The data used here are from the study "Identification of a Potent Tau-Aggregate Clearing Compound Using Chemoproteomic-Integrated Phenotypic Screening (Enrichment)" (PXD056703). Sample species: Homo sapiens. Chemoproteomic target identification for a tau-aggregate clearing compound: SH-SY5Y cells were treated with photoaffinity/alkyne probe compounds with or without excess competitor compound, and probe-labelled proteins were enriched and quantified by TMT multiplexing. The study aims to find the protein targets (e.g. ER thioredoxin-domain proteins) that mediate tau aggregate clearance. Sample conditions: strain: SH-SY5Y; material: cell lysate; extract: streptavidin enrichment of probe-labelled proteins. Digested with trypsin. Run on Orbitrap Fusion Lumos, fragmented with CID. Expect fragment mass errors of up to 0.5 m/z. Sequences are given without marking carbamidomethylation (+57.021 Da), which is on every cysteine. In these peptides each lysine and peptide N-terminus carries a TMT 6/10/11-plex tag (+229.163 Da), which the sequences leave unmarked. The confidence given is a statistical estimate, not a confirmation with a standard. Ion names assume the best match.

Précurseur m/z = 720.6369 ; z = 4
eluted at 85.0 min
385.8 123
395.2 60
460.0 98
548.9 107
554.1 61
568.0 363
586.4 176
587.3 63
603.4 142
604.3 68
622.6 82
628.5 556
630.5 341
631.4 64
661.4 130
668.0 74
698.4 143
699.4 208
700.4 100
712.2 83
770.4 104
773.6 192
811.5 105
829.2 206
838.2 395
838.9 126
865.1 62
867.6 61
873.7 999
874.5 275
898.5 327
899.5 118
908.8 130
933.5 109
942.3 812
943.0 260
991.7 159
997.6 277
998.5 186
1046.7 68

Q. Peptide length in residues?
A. Residue count: 22.

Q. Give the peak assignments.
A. 395.2 y4²⁺, 460.0 y5²⁺ +E, 630.5 y8²⁺ +IVE, 773.6 y11²⁺ +NGD, 838.2 y12²⁺ +E, 873.7 y13²⁺ +A, 942.3 y14²⁺ +H, 628.5 y14³⁺, 991.7 y15²⁺ +V, 586.4 b4, 699.4 b5 +L, 770.4 b6 +A, 898.5 b7 +Q, 997.6 b8 +V, 568.0 b9²⁺ +H, 603.4 b10²⁺ +A, 668.0 b11²⁺ +E, 867.6 b15²⁺, 587.3 b4 iso1, 700.4 b5 iso1, 899.5 b7 iso1, 998.5 b8 iso1

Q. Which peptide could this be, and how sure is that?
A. DLGALAQVHAENGDIVEEEQKR (almost certain)

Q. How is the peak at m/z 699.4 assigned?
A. m/z 699.4 represents b5, namely the first 5 residues (DLGAL), charge 1+.

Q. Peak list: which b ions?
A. b4, b5, b6, b7, b8, b9, b10, b11 and b15.

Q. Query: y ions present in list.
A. y4, y5, y8, y11, y12, y13, y14 and y15.